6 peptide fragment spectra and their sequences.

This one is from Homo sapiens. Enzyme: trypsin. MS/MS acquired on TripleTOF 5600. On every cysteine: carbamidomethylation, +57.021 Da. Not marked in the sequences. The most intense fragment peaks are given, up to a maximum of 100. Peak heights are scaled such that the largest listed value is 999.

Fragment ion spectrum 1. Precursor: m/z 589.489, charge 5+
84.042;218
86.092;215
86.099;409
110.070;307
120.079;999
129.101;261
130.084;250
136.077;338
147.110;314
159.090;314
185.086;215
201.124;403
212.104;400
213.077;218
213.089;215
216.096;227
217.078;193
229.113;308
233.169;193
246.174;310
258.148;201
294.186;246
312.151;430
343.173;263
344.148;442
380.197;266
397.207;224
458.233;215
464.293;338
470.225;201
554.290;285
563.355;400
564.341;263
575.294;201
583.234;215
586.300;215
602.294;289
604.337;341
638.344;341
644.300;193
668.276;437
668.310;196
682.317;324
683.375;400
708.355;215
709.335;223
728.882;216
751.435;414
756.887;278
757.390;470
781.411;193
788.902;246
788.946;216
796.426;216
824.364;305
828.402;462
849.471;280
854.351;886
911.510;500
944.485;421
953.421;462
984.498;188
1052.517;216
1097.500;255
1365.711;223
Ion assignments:
| m/z | ion |
|---|---|
| 147.110 | y1 +K |
| 604.337 | y5 |
| 828.402 | y7 +SH |
| 1365.711 | y12 |
| 683.375 | y12^2 |
| 788.902 | y14^2 +PN |
| 380.197 | b3 +IHE |
| 668.276 | b5 +CQ |
| 854.351 | b6 +W |
| 953.421 | b7 +V |
| 1052.517 | b8 +V |
| 129.101 | y1-H2O |
| 130.084 | y1-NH3 |
| 458.233 | y4-H2O |
| 312.151 | int(PDV) |
| 86.099 | imm. L/I |
| 110.070 | imm. H |
| 159.090 | imm. W |
What it could be: {"IHECQWVVEDAPNPDVLLSHKDDVK": "fairly confident, 90%"}

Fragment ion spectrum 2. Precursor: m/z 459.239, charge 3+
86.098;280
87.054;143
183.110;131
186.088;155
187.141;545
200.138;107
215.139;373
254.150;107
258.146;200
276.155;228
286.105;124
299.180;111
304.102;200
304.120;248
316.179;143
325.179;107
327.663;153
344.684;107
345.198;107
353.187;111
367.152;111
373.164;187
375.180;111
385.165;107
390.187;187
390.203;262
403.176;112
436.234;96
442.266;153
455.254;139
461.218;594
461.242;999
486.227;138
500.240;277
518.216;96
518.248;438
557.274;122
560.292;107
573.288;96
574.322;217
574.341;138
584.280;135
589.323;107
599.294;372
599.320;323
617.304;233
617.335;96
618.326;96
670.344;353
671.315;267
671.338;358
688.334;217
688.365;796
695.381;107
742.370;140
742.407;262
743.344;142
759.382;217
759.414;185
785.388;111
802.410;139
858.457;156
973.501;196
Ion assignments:
| m/z | ion |
|---|---|
| 276.155 | y2 +EK |
| 390.203 | y3 +N |
| 461.242 | y4 +A |
| 574.322 | y5 +L |
| 344.684 | y6^2 +N |
| 759.414 | y7 +A |
| 858.457 | y8 +V |
| 973.501 | y9 +D |
| 215.139 | b2 +TL |
| 518.248 | b5 +TSD |
| 617.304 | b6 +V |
| 688.365 | b7 +A |
| 802.410 | b8 +N |
| 258.146 | y2-H2O |
| 671.338 | y6-NH3 |
| 742.370 | y7-NH3 |
| 500.240 | b5-H2O |
| 599.294 | b6-H2O |
| 670.344 | b7-H2O |
| 187.141 | a2 |
| 589.323 | a6 |
| 186.088 | int(AN) |
| 86.098 | imm. L/I |
| 87.054 | imm. N |
What it could be: {"TLTSDVANLANEK": "confident, 99%"}

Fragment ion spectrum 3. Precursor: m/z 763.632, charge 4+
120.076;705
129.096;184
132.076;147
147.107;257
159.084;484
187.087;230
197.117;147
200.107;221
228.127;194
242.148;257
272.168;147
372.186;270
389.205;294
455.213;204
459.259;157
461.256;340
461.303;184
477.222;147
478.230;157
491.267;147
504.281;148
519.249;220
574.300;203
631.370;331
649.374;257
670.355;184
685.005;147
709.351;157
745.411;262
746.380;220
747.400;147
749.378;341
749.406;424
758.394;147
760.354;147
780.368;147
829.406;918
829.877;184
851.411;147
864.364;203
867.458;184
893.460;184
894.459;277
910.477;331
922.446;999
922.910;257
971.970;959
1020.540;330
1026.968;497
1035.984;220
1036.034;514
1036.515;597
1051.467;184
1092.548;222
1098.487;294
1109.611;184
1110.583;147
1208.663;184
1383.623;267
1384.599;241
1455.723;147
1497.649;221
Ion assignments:
| m/z | ion |
|---|---|
| 631.370 | y6 |
| 1020.540 | y9 +PEY |
| 670.355 | y11^2 +YR |
| 749.378 | y13^2 +GT |
| 829.406 | y14^2 +C |
| 922.446 | y15^2 +W |
| 971.970 | y16^2 +V |
| 242.148 | b2 +QL |
| 649.374 | b5 +FFL |
| 910.477 | b7 +NF |
| 1208.663 | b10 +AQV |
| 389.205 | y7-NH3^2 |
| 372.186 | b3-NH3 |
| 745.411 | b6-H2O |
| 746.380 | b6-NH3 |
| 893.460 | b7-NH3 |
| 1092.548 | b9-NH3 |
What it could be: {"QLFFLNFAQVWCGTYRPEYAVNSIK": "fairly confident, 90%"}

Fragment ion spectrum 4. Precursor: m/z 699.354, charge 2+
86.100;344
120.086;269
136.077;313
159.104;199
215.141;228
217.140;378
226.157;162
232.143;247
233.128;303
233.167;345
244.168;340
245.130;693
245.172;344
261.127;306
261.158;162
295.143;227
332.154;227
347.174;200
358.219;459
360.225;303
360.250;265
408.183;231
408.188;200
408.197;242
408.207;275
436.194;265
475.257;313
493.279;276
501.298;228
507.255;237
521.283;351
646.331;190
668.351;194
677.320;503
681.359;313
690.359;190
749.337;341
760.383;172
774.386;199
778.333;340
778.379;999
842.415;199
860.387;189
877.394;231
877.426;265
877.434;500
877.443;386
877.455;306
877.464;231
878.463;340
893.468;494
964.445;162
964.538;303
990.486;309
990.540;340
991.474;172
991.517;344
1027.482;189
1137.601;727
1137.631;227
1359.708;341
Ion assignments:
| m/z | ion |
|---|---|
| 475.257 | y4 |
| 677.320 | y6 +SD |
| 778.379 | y7 +T |
| 877.434 | y8 +V |
| 990.540 | y9 +I |
| 1137.601 | y10 +F |
| 261.127 | b2 +YP |
| 408.188 | b3 +F |
| 521.283 | b4 +I |
| 233.128 | a2 |
| 690.359 | prec-H2O^2 |
| 86.100 | imm. L/I |
| 136.077 | imm. Y |
What it could be: {"YPFIVTSDDGRK": "confident, 99%"}

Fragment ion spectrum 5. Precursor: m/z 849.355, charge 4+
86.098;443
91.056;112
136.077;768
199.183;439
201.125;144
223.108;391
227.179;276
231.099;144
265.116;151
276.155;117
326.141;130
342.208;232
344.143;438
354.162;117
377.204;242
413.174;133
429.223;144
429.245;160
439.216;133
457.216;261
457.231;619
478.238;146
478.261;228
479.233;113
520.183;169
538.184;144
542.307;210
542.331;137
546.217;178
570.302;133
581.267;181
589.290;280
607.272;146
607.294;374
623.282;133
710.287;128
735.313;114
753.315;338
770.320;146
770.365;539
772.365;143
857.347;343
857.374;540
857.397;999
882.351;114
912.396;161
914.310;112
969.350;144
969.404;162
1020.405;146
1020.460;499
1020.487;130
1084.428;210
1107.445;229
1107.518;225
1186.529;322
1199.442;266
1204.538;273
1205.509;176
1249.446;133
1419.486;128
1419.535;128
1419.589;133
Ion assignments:
| m/z | ion |
|---|---|
| 276.155 | y2 +EK |
| 377.204 | y3 +T |
| 478.261 | y4 +T |
| 607.294 | y5 +E |
| 770.365 | y6 +Y |
| 857.397 | y7 +S |
| 1020.460 | y8 +Y |
| 1204.538 | y10 +PS |
| 227.179 | b2 +LL |
| 342.208 | b3 +D |
| 457.231 | b4 +D |
| 589.290 | y5-H2O |
| 1186.529 | y10-H2O |
| 912.396 | y17-H2O^2 |
| 439.216 | b4-H2O |
| 1419.589 | b13-H2O |
| 199.183 | a2 |
| 201.125 | int(IS) |
| 231.099 | int(ET) |
| 86.098 | imm. L/I |
| 136.077 | imm. Y |
What it could be: {"LLDDISNGYDDSEDGGHTLGDPSYSYETTEK selected as M+1": "fairly confident, 90%"}

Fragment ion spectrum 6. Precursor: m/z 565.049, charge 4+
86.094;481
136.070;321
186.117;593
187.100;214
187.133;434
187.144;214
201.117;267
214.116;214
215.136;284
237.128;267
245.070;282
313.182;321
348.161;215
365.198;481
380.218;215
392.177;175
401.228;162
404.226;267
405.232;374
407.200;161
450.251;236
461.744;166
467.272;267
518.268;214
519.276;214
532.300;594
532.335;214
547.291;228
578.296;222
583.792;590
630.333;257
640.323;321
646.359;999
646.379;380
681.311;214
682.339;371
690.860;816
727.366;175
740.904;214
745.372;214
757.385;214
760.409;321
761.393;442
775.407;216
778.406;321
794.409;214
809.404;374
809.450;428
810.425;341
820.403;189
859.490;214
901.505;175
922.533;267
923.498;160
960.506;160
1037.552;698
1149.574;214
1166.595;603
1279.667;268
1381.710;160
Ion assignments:
| m/z | ion |
|---|---|
| 532.335 | y5 |
| 646.379 | y6 +N |
| 809.450 | y7 +Y |
| 405.232 | y7^2 |
| 922.533 | y8 +L |
| 1037.552 | y9 +D |
| 519.276 | y9^2 |
| 1166.595 | y10 +E |
| 583.792 | y10^2 |
| 1279.667 | y11 +L |
| 690.860 | y12^2 +T |
| 214.116 | b2 +NV |
| 313.182 | b3 +V |
| 450.251 | b4 +H |
| 578.296 | b5 +Q |
| 778.406 | b7 +LS |
| 1149.574 | y10-NH3 |
| 682.339 | y12-NH3^2 |
| 775.407 | y14-NH3^2 |
| 760.409 | b7-H2O |
| 761.393 | b7-NH3 |
| 859.490 | b8-H2O |
| 960.506 | b9-H2O |
| 392.177 | int(DLY) |
| 86.094 | imm. L/I |
What it could be: {"NVVHQLSVTLEDLYNGVTKK": "fairly confident, 90%"}